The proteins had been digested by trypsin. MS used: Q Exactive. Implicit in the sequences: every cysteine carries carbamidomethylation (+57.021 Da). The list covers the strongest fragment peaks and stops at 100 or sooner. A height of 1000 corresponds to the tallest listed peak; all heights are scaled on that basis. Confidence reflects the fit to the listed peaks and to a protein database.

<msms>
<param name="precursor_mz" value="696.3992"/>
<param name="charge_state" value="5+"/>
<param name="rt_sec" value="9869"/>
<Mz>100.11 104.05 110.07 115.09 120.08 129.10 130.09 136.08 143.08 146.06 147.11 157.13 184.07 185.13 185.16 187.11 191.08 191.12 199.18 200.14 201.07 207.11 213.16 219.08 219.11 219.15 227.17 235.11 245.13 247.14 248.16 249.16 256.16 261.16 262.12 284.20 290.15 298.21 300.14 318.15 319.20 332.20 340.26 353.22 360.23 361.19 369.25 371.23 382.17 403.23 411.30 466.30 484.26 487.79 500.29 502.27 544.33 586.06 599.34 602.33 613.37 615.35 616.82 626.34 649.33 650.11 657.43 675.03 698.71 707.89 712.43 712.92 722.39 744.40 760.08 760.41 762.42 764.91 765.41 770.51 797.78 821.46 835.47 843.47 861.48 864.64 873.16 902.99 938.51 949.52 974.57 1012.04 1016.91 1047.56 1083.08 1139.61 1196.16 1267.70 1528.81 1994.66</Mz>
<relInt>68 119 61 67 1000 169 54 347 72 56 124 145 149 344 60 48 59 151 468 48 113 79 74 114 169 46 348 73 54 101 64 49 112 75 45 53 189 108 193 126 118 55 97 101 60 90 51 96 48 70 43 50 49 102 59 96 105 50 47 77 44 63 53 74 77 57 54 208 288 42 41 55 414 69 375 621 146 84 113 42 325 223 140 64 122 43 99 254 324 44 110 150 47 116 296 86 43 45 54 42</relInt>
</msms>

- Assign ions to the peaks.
  104.05: imm(M)
110.07: imm(H)
115.09: int. AA-CO
120.08: imm(F)
129.10: y1-H2O
130.09: y1-NH3
136.08: imm(Y)
143.08: int. AA
147.11: y1
157.13: int. IA-CO
185.13: int. IA
185.16: int. VI-CO
187.11: int. SV
191.08: a2
191.12: int. AF-CO
199.18: int. LL-CO
200.14: int. AK
201.07: b2-H2O
207.11: int. AY-CO
213.16: int. VI
219.08: b2
219.11: int. AF
219.15: int. FV-CO
227.17: int. LL
235.11: int. AY
247.14: int. FV
248.16: y2
256.16: int. IAA
261.16: int. IF
262.12: int. NF
284.20: int. VIA
290.15: a3
298.21: int. IAI
300.14: b3-H2O
318.15: b3
319.20: y3
332.20: int. AIF
340.26: int. LLL
360.23: int. IFV
361.19: int. AAFA
369.25: int. LIAA
371.23: int. SVIA
382.17: int. FAY
403.23: int. IAAF
411.30: int. LLIA
484.26: b5-H2O
502.27: b5
602.33: y15+++
615.35: b6
675.03: y17+++
698.71: y18+++
707.89: y12++
722.39: y19+++
744.40: b7-H2O
760.08: y20+++
760.41: y20+++ 13C
762.42: b7
764.91: y13++
765.41: y13++ 13C
797.78: y21+++
821.46: y14++
835.47: y22+++
843.47: b8-H2O
861.48: b8
873.16: y23+++
902.99: y15++
938.51: y16++
974.57: b9
1012.04: y17++
1047.56: y18++
1083.08: y19++
1139.61: y20++
1196.16: y21++
1267.70: y11
1528.81: y13

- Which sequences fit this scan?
  MSVIAIFVLLLIAAFAYLNFAKLRHEVDATK (prob. 99%)

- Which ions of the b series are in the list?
  b2, b3, b5, b6, b7, b8 and b9.